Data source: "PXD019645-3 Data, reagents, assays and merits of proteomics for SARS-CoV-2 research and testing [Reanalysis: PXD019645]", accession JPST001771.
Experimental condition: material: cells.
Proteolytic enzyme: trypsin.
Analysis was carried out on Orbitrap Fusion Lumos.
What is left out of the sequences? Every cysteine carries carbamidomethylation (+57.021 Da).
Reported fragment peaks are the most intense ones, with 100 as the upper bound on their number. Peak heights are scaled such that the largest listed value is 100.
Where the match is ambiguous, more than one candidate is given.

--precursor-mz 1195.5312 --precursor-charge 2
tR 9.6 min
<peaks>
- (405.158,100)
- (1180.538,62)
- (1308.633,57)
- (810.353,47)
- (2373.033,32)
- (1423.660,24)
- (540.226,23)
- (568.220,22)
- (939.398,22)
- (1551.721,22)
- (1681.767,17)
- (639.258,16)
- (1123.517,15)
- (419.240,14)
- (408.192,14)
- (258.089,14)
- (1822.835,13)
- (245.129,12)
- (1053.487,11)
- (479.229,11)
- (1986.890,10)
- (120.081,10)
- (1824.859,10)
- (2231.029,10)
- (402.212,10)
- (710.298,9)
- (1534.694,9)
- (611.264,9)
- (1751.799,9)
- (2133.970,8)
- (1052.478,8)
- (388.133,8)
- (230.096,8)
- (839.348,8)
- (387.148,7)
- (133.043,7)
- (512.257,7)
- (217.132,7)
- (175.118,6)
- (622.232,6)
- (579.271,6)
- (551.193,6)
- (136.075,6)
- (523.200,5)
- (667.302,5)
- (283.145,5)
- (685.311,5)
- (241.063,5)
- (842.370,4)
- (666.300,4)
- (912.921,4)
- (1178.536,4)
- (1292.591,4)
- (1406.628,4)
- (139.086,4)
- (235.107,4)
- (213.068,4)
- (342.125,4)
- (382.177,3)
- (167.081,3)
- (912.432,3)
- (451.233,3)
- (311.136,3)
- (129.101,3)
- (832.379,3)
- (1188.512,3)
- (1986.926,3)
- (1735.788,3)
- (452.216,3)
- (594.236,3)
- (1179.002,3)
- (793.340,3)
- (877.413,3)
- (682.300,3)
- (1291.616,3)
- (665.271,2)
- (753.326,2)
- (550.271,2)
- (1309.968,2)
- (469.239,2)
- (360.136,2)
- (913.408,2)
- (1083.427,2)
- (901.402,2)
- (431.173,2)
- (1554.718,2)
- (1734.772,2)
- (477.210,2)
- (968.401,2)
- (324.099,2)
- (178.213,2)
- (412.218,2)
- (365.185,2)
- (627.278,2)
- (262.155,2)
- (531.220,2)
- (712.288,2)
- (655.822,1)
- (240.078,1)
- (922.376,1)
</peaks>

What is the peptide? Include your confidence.
  CPFYAAEQDKGALEGSSCPFR [99%]

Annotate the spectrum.
120.081 immonium F, 133.043 a_1+, 136.075 immonium Y, 175.118 y_1+, 217.132 internal PF-CO, 230.096 a_2+, 235.107 internal YA, 240.078 b_2-H2O+, 245.129 internal PF, 258.089 b_2+, 283.145 internal FY-CO, 311.136 internal FY, 382.177 internal FYA, 387.148 b_3-H2O+, 402.212 y_3-NH3+, 405.158 b_3+, 408.192 internal PFY, 419.240 y_3+, 479.229 internal PFYA, 540.226 a_4+, 568.220 b_4+, 579.271 y_4+, 611.264 a_5+, 639.258 b_5+, 666.300 y_5+, 682.300 a_6+, 710.298 b_6+, 753.326 y_6+, 810.353 y_7+, 922.376 y_8-NH3+, 939.398 y_8+, 1052.478 y_9+, 1123.517 y_10+, 1180.538 y_11+, 1291.616 y_12-NH3+, 1308.633 y_12+, 1406.628 y_13-NH3+, 1423.660 y_13+, 1534.694 y_14-NH3+, 1551.721 y_14+, 1734.772 y_16-NH3+, 1735.788 y_16-NH3+ M+1, 1751.799 y_16+, 1822.835 y_17+

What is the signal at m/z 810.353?
Identity of m/z 810.353: y_7+ - the last 7 residues (GSSCPFR), charge 1+.

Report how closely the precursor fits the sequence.
m/z (calc) = 1195.5306; error = +0.5 ppm.

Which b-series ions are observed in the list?
b2, b3, b4, b5 and b6.